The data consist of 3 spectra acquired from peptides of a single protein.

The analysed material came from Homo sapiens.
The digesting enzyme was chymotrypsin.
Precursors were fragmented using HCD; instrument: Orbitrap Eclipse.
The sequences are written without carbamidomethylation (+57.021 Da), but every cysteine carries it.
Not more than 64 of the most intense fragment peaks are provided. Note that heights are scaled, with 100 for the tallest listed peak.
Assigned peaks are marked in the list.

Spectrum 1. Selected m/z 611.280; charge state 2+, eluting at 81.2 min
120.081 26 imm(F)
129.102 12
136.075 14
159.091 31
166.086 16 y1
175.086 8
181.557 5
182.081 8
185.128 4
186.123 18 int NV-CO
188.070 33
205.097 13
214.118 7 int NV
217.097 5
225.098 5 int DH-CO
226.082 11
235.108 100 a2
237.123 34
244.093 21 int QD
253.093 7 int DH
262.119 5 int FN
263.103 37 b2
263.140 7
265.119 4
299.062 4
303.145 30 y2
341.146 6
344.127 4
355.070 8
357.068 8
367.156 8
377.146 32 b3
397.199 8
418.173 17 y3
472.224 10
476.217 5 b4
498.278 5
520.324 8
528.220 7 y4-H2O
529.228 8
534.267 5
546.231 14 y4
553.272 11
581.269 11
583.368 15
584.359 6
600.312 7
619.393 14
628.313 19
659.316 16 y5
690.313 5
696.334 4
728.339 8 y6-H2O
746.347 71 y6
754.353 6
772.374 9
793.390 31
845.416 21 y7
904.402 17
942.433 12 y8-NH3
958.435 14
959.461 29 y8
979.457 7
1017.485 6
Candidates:
* DFNVSLQDHF	0.99

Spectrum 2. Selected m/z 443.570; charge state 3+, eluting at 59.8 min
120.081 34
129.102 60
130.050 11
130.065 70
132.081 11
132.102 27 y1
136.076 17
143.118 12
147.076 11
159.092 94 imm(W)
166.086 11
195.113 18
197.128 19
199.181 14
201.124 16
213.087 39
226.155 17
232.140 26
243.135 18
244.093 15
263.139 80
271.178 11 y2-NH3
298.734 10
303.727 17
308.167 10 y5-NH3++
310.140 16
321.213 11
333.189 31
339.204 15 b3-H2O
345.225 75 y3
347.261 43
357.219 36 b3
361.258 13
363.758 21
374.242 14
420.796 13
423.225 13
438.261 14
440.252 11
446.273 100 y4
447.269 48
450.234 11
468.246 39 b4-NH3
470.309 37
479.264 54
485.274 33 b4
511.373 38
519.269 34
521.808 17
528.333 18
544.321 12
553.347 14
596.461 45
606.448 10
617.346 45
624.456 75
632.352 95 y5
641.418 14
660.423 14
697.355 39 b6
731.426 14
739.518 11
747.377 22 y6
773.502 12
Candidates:
* KLDQPDWTGRL	0.99

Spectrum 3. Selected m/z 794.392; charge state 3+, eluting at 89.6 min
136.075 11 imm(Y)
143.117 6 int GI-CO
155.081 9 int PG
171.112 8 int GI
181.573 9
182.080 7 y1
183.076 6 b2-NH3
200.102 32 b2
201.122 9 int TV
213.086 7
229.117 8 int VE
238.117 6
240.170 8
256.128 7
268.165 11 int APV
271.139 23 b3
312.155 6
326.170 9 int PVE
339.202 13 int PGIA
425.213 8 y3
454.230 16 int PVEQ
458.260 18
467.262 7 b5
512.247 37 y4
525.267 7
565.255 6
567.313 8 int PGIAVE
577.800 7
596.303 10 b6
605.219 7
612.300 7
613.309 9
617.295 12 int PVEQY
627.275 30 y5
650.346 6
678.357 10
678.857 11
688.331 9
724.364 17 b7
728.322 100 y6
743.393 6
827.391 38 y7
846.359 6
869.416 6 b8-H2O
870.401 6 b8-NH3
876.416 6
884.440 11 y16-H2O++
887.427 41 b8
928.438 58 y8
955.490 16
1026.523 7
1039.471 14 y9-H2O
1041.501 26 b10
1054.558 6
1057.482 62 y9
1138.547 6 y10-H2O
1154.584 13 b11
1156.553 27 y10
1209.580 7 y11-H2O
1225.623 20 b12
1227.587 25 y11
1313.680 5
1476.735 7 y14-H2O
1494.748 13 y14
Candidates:
* AQAPVEQYPGIAVETVTDSSRY	0.99

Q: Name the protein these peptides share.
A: Adaptin ear-binding coat-associated protein 1 (NECAP1, Q8NC96).

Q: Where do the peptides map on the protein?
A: KLDQPDWTGRL (37-47), AQAPVEQYPGIAVETVTDSSRY (70-91), DFNVSLQDHF (118-127).

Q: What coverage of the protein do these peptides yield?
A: The covered part amounts to 43 of 275 residues (16%).